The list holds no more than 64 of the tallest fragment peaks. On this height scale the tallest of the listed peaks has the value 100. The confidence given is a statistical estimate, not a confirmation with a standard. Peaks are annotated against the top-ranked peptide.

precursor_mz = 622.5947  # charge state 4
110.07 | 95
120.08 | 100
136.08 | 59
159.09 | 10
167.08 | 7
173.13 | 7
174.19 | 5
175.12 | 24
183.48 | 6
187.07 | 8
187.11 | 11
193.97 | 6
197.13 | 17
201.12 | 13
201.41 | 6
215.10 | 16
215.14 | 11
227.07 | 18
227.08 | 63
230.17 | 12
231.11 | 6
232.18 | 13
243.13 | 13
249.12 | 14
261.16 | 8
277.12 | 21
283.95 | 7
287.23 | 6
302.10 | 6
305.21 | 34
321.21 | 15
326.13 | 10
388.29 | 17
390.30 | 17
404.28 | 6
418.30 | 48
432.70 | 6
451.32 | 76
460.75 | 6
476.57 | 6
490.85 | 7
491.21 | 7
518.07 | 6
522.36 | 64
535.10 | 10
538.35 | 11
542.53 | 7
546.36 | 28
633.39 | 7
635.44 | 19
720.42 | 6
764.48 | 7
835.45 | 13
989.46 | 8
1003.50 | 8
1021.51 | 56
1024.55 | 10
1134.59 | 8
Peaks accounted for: 451.32 -> y1, 522.36 -> y2, 635.44 -> y3, 764.48 -> y4, 418.30 -> b1, 546.36 -> b2, 633.39 -> b3, 720.42 -> b4, 835.45 -> b5, 1021.51 -> b7, 1134.59 -> b8, 1003.50 -> b7-18, 390.30 -> a1, 187.07 -> int(GE), 187.11 -> int(VD-28), 215.10 -> int(VD), 215.14 -> int(EI-28), 243.13 -> int(EI), 249.12 -> int(FE-28), 261.16 -> int(IF), 277.12 -> int(FE), 302.10 -> int(DGE), 491.21 -> int(FEVD), 120.08 -> F immonium, 305.21 -> tag ion
ID: (+304.21)-LQSSDGEIFEVDVEIAK(+304.21) (very strong)
PTMs: a TMTpro tag on the N-terminus and a TMTpro tag on K17 | Chemical formula: C98[13C]14H181N21[15N]4O37 | Error: +3.8 ppm | Share of listed intensity explained: 55% | Bonds covered: 11 of 16 | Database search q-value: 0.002 | Stretches of unproven order: G6-E7, F9-V13

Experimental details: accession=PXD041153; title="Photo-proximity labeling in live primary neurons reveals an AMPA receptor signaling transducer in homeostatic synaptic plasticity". The sample under study is from Rattus norvegicus. Photo-proximity labeling with antibody-conjugated flavin photocatalysts was used in live primary rat neurons to biotinylate and recover proteins near the GluA1 subunit of AMPA receptors. Enriched proteins were quantified by TMT multiplexed proteomics to find interactors, leading to a calcium sensor involved in homeostatic plasticity. Experimental condition: material: primary neurons. Proteins were proteolysed with trypsin. Instrument = Orbitrap Exploris 480. Fragments with a clear isotope pattern were recalculated as singly charged ions.